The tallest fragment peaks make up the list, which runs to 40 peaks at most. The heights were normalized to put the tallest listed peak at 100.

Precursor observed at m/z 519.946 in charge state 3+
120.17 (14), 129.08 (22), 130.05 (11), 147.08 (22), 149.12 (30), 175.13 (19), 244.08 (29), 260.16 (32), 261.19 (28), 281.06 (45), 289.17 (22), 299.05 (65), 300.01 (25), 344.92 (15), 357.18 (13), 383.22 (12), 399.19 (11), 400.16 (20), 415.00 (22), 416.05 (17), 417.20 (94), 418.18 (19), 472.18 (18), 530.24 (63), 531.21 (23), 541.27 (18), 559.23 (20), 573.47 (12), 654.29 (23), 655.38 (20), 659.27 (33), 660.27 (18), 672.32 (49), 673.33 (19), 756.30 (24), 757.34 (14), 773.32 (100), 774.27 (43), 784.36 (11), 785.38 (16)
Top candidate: DKVESIINEIQNR
Estimated probability: 0.99
PTMs: none
Molecular formula: C65H112N20O24
Theoretical neutral mass: 1556.8158 Da
Backbone bonds with an ion: 10 of 12
Protein: transketolase (tktl2.L, Q9I8J7)
Position in protein: 268-280
Protein's organism: Xenopus laevis
Precursor neutral mass: 1556.816 Da
Order not fixed by the main ion series: D1-K2, V3-E4
Peak identities:
175.13	y1
244.08	b2
289.17	y2
399.19	y3-18
400.16	y3-17
417.20	y3
418.18	y3+i
472.18	b4
530.24	y4
531.21	y4+i
541.27	b5-18
559.23	b5
654.29	b6-18
659.27	y5
660.27	y5+i
672.32	b6
673.33	b6+i
756.30	y6-17
757.34	y6-17+i
773.32	y6
774.27	y6+i
785.38	b7

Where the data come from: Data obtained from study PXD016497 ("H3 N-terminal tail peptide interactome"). The sample was taken from Xenopus laevis. Sample conditions: material: egg extract; extract: biotinylated H3.3 N-terminal tail peptide pull-down, streptavidin beads. The protease here was trypsin. Mass spectrometer Orbitrap Fusion, fragmentation HCD. Fragment tolerance: 0.5 m/z.